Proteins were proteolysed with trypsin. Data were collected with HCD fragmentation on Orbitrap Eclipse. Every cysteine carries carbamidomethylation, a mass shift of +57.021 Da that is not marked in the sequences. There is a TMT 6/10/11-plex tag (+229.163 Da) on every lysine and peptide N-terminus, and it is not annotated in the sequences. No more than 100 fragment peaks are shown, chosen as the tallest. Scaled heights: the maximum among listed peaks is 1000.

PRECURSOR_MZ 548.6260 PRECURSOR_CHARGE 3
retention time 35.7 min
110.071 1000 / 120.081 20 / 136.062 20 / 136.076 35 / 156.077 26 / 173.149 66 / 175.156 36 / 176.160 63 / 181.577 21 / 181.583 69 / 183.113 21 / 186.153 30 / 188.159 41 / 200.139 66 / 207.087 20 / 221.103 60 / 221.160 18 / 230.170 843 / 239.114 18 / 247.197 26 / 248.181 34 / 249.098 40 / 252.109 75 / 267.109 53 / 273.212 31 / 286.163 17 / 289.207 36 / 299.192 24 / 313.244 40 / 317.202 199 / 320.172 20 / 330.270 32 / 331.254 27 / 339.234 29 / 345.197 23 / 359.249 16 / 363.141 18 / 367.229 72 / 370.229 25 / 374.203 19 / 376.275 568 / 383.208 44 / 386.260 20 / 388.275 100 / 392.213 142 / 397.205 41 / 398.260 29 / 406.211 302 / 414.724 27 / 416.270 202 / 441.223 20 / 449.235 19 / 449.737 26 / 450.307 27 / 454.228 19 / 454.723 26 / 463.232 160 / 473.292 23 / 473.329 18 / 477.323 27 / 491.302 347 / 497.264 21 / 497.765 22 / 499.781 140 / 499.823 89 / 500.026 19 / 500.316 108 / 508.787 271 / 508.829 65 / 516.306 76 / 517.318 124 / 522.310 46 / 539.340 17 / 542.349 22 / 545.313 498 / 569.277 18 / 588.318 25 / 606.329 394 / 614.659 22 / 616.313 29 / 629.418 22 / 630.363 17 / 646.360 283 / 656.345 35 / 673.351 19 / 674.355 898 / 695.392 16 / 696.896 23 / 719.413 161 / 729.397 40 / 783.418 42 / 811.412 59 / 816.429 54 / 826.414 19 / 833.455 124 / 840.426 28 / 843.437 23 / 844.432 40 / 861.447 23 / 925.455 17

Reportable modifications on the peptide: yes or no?
Negative.

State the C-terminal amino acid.
That is lysine (K).

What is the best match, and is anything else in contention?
{"SVEEHNIDDK": 0.99}

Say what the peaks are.
- y1 +K, 376.275
- y2 +D, 491.302
- y3 +D, 606.329
- y4 +I, 719.413
- y5 +N, 833.455
- b1 +S, 317.202
- b2 +V, 416.270
- b3 +E, 545.313
- b4 +E, 674.355
- b5 +H, 811.412
- b5²⁺, 406.211
- b6 +N, 925.455
- b6²⁺, 463.232
- y1-NH3, 359.249
- y2-H2O, 473.292
- y3-H2O, 588.318
- y5-NH3, 816.429
- b2-H2O, 398.260
- b4-H2O, 656.345
- b5-H2O²⁺, 397.205
- b6-H2O²⁺, 454.228
- b6-NH3²⁺, 454.723
- a1, 289.207
- a2, 388.275
- a3, 517.318
- a4, 646.360
- a5, 783.418
- int EH-CO, 239.114
- int EH-H2O, 249.098
- int HN, 252.109
- int EH, 267.109
- imm H, 110.071
- whole tag, 230.170

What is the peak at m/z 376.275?
What appears at m/z 376.275 is y1, namely the last residue (K), charge 1+.

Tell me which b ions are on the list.
b1, b2, b3, b4, b5 and b6.

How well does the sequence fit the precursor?
The computed m/z is 548.6262; the error is therefore -0.4 ppm.